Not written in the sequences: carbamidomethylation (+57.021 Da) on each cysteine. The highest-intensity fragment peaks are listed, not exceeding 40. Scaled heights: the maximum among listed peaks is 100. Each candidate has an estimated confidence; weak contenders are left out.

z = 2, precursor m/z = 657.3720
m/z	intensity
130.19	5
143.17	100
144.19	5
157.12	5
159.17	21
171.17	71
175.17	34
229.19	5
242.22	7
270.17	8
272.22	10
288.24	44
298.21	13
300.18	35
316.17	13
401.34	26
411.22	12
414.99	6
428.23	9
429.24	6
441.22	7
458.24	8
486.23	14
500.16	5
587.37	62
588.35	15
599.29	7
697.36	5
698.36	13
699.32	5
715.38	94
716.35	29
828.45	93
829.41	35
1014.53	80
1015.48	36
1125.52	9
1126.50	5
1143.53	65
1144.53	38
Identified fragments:
y1 +R 175.17
y2 +I 288.24
y3 +L 401.34
y4 +W 587.37
y5 +Q 715.38
y6 +L 828.45
y6++ 414.99
y7 +W 1014.53
y8 +E 1143.53
b2 +AV 171.17
b3 +E 300.18
b4 +W 486.23
b5 +L 599.29
y1-H2O 157.12
y2-H2O 270.17
y5-H2O 697.36
y5-NH3 698.36
a2 143.17
a3 272.22
a4 458.24
imm(W) 159.17
y4 13C 588.35
y5-NH3 13C 699.32
y5 13C 716.35
y6 13C 829.41
y7 13C 1015.48
y8 13C 1144.53
ID: AVEWLQWLIR
Confidence: 99%
Modified residues: none
Calculated monoisotopic mass: 1312.7292 Da
Mass error: +0.2 ppm
Share of listed intensity explained: 90%
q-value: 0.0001
Protein: Integrator complex subunit 2 (IntS2, Q9VX31)
Location: 401-410
Species: Drosophila melanogaster
Neutral mass: 1312.729 Da

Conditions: The study covers Drosophila melanogaster and Homo sapiens. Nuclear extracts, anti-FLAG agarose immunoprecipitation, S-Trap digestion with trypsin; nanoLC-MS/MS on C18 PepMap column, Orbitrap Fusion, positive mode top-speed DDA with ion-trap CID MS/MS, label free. Sample conditions: strain: S2. Protease: trypsin. Measured on Orbitrap Fusion. Expect fragment mass errors of up to 0.5 m/z.